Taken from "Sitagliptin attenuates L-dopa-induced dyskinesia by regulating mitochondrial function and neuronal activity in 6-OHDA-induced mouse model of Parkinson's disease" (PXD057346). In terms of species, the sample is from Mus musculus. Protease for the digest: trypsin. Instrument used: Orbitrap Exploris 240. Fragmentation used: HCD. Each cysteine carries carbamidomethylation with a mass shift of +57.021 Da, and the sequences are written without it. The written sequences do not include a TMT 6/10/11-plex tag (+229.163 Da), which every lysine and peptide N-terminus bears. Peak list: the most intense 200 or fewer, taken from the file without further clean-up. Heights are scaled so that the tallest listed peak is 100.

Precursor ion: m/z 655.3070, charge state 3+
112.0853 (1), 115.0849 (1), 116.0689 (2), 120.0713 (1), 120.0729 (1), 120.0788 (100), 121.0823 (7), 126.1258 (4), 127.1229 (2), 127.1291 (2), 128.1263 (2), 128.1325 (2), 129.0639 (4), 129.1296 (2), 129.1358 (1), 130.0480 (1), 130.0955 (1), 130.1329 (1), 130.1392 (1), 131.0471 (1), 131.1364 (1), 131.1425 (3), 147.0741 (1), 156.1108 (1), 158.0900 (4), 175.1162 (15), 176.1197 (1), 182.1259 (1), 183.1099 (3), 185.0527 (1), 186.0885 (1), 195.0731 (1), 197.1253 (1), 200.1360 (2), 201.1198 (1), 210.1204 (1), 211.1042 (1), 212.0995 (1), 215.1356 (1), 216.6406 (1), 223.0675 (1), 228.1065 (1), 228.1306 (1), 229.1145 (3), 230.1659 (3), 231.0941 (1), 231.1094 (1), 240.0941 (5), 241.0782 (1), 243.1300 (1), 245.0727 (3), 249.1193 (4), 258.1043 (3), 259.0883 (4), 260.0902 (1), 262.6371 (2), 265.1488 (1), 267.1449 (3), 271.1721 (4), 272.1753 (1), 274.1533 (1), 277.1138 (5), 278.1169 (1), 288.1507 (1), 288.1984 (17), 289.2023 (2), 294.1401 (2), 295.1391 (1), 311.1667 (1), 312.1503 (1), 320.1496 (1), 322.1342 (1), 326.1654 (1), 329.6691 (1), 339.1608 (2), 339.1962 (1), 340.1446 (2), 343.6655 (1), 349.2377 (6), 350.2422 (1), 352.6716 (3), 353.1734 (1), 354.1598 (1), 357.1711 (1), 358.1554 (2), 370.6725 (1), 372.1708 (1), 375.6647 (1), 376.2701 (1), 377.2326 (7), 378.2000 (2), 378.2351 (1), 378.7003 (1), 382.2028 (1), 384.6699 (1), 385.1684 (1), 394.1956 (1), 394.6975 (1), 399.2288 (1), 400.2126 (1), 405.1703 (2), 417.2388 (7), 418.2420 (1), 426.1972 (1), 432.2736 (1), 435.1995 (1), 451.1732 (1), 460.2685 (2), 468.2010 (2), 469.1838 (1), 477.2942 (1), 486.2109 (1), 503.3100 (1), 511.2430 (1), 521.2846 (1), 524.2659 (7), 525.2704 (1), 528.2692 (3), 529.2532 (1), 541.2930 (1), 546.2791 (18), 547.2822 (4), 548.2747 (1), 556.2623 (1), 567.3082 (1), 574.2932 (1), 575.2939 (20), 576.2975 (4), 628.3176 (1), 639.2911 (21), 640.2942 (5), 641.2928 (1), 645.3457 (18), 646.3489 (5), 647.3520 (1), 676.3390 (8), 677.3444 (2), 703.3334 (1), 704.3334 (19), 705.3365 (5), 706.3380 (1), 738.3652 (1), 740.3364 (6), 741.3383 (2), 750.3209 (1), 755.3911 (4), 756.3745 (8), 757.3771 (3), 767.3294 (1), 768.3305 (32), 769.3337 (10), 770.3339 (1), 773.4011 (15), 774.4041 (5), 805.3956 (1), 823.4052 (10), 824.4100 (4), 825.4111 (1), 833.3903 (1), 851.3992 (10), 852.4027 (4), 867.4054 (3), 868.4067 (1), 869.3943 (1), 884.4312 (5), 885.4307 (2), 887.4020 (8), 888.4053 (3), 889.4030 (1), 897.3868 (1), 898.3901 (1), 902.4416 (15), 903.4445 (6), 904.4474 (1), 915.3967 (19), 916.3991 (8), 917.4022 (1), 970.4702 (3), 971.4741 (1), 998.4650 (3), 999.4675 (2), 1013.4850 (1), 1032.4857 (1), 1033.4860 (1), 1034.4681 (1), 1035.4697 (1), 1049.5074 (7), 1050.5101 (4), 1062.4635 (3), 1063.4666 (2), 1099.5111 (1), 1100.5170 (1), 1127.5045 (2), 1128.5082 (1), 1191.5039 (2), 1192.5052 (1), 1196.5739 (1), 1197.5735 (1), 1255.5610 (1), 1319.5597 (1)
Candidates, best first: {"FM[+15.9949]DEFFEQVEEIR": 0.99}
Modified residues: oxidation on M2; Bond coverage: 12 of 12; Neutral mass: 1962.899 Da
Assignments: 120.08 -> imm F | 768.33 -> b4 | 639.29 -> b3 | 575.29 -> b3-CH4SO | 915.40 -> b5 | 704.33 -> b4-CH4SO | 546.28 -> y4 | 645.35 -> y5 | 288.20 -> y2 | 175.12 -> y1 | 773.40 -> y6 | 902.44 -> y7 | 851.40 -> b5-CH4SO | 769.33 -> b4 13C | 887.40 -> a5 | 916.40 -> b5 13C | 756.37 -> y6-NH3 | 377.23 -> b1 | 417.24 -> y3 | 1049.51 -> y8 | 524.27 -> b2 | 121.08 -> imm F 13C | 903.44 -> y7 13C | 740.34 -> a4 | 349.24 -> a1 | 774.40 -> y6 13C | 705.34 -> b4-CH4SO 13C | 640.29 -> b3 13C | 277.11 -> int. EF | 240.09 -> int. EQ-H2O | 646.35 -> y5 13C | 884.43 -> y7-H2O | 547.28 -> y4 13C | 576.30 -> b3-CH4SO 13C | 271.17 -> y2-NH3 | 158.09 -> y1-NH3 | 755.39 -> y6-H2O | 259.09 -> int. EE | 249.12 -> int. EF-CO | 126.13 -> reporter ion | 852.40 -> b5-CH4SO 13C | 1050.51 -> y8 13C | 528.27 -> y4-H2O | 230.17 -> tag ion | 267.14 -> int. FF-CO | 1062.46 -> b6 | 131.14 -> reporter ion | 888.41 -> a5 13C | 258.10 -> int. EQ | 245.07 -> int. DE | 229.11 -> int. VE | 998.47 -> b6-CH4SO | 757.38 -> y6-NH3 13C | 358.16 -> int. VEE | 128.13 -> reporter ion | 339.16 -> int. EQV-H2O | 885.43 -> y7-H2O 13C | 1127.50 -> b7-CH4SO | 1063.47 -> b6 13C | 200.14 -> int. QV-CO | 128.13 -> reporter ion | 127.12 -> reporter ion | 460.27 -> b2-CH4SO | 129.13 -> reporter ion | 741.34 -> a4 13C | 999.47 -> b6-CH4SO 13C | 405.17 -> int. FEQ | 340.14 -> int. VEE-H2O | 289.20 -> y2 13C | 378.20 -> y6-H2O++ | 1191.50 -> b7 | 127.13 -> reporter ion | 1034.47 -> a6 | 215.14 -> int. EI-CO | 241.08 -> int. EE-H2O | 1128.51 -> b7-CH4SO 13C | 399.23 -> y3-H2O | 897.39 -> b5-H2O | 211.10 -> int. VE-H2O | 525.27 -> b2 13C | 486.21 -> int. EQVE | 112.09 -> imm R-NH3 | 130.13 -> reporter ion | 357.17 -> int. EQV | 418.24 -> y3 13C | 1196.57 -> y9 | 917.40 -> b5 13C2 | 1035.47 -> a6 13C | 770.33 -> b4 13C2 | 400.21 -> y3-NH3 | 378.24 -> b1 13C | 201.12 -> int. VE-CO | 295.14 -> int. FF | 1197.57 -> y9 13C | 350.24 -> a1 13C | 130.14 -> reporter ion | 228.13 -> int. QV | 529.25 -> y4-NH3 | 1032.49 -> y8-NH3 | 1192.51 -> b7 13C | 231.09 -> int. EE-CO | 131.14 -> reporter ion | 904.45 -> y7 13C2 | 628.32 -> y5-NH3 | 378.70 -> y6-H2O++ 13C | 129.14 -> reporter ion | 889.40 -> a5 13C2 | 1255.56 -> b8-CH4SO | 750.32 -> b4-H2O | 176.12 -> y1 13C | 641.29 -> b3 13C2 | 898.39 -> b5-H2O 13C | 372.17 -> int. EEI | 1319.56 -> b8 | 278.12 -> int. EF 13C | 354.16 -> int. EEI-H2O | 243.13 -> int. EI | 272.18 -> y2-NH3 13C | 260.09 -> int. EE 13C | 706.34 -> b4-CH4SO 13C2 | 647.35 -> y5 13C2 | 1033.49 -> y8-NH3 13C